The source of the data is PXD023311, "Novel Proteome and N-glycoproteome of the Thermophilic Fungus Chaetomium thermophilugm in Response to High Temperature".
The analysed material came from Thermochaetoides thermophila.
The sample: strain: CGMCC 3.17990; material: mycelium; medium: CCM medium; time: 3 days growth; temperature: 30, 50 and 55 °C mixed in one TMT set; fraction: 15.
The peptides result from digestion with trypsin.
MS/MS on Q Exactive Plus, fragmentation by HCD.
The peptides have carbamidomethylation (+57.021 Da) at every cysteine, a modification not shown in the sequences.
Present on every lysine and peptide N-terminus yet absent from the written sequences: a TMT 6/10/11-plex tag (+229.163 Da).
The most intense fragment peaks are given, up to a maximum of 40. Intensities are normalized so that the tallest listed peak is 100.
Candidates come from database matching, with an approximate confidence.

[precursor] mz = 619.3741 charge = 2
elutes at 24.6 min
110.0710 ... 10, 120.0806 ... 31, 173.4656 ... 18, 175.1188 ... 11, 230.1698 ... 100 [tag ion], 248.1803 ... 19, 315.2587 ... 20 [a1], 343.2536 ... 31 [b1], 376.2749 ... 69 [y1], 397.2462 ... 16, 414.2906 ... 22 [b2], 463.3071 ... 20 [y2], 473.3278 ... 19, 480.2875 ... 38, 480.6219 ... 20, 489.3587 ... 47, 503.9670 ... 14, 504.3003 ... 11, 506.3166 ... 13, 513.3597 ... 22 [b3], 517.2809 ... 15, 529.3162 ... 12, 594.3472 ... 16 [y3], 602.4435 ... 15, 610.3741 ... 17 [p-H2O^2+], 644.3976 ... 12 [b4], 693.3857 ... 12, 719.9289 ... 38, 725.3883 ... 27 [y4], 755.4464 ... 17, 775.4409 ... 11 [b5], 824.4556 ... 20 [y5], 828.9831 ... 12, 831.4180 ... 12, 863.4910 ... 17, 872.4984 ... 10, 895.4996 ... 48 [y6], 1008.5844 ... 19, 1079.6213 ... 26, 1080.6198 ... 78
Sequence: LAVMMSK - 99%
Elemental formula: C49[13C]8H102N10[15N]2O13S2; Share of listed intensity explained: 44%; Backbone bonds with an ion: 6 of 6; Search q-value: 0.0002; Protein match: Exportin-T (CTHT_0070330, G0SHK4); Residues: 506-512; Observed mass: 1236.734 Da